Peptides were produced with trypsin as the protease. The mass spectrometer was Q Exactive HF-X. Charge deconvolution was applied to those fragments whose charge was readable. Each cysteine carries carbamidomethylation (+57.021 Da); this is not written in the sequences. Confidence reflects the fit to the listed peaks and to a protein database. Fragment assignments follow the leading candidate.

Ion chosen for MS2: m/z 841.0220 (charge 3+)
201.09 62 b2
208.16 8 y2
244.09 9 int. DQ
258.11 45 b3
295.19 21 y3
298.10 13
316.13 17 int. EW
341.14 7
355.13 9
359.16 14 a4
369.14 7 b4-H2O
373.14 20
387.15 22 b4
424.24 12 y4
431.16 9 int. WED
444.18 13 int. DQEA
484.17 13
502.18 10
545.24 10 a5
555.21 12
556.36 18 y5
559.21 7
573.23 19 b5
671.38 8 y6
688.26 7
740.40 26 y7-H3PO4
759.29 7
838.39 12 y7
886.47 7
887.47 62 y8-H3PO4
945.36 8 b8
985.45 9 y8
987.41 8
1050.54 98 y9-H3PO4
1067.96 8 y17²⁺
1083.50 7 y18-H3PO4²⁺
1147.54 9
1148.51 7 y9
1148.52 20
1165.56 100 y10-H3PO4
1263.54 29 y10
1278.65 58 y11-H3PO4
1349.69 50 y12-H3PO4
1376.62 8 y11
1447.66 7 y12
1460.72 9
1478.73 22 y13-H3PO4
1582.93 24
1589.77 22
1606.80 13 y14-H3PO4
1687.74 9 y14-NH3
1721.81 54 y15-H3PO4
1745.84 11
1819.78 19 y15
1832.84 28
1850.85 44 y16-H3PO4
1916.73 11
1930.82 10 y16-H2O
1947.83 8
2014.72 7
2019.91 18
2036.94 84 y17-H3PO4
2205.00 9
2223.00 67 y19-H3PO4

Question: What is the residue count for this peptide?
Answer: Number of residues: 21.

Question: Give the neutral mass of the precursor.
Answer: Neutral mass: 2520.044 Da; formula: (m/z − 1.00728) × 3.

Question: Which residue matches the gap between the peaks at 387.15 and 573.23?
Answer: Difference 186.08, in line with tryptophan (W) (residue mass 186.08).

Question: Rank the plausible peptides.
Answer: AEGEWEDQEALDYFS(ph)DK(+4)ESGK(+4)
Estimated confidence: 99%

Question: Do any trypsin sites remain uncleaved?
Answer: Zero.